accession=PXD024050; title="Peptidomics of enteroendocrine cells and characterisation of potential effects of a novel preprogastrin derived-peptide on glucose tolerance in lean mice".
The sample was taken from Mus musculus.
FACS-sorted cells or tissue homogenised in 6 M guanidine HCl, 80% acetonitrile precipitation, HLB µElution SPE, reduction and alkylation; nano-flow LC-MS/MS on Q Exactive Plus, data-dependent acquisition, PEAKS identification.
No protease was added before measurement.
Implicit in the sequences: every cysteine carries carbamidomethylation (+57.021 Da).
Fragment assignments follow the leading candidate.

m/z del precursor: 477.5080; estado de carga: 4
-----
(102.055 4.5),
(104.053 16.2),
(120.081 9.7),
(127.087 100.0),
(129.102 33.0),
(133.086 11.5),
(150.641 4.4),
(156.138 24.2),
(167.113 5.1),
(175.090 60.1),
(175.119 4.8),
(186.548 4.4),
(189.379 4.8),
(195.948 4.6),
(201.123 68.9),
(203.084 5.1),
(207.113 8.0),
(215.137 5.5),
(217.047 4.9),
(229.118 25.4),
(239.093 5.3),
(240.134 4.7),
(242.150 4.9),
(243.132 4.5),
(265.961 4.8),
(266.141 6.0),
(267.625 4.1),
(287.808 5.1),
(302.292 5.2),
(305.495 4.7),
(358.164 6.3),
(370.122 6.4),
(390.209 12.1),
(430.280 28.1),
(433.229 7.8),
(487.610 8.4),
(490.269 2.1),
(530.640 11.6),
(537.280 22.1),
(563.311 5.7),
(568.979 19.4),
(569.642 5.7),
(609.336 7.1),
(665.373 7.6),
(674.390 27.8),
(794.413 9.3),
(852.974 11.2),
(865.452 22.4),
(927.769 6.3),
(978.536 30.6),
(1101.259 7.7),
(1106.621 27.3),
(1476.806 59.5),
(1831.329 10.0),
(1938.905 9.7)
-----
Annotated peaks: 175.119: y1 +R; 390.209: y3 +SQ; 537.280: y4 +F; 665.373: y5 +K; 794.413: y6 +E; 865.452: y7 +A; 433.229: y7^2; 978.536: y8 +I; 1106.621: y9 +K; 674.390: y11^2 +LQ; 1476.806: y12 +E; 530.640: y13^3 +L; 852.974: y14^2 +D; 568.979: y14^3; 203.084: b2 +AM; 609.336: y10-17^2; 175.090: a2; 201.123: internal-DL-28; 215.137: internal-LE-28; 229.118: internal-DL; 242.150: internal-LQ; 243.132: internal-LE; 358.164: internal-DLE; 102.055: imm(E); 104.053: imm(M); 120.081: imm(F)
Shortlist: {"AMDLELQKIAEKFSQR": "99%"}
Molecular formula: C83H139N23O26S
Calculated mass: 1905.9982 Da
Precursor error: +2.4 ppm
Bond coverage: 12 of 15
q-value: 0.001
Species: Mus musculus
Neutral mass: 1906.003 Da
Residues the ladder does not order: A1-M2, L6-Q7, S14-Q15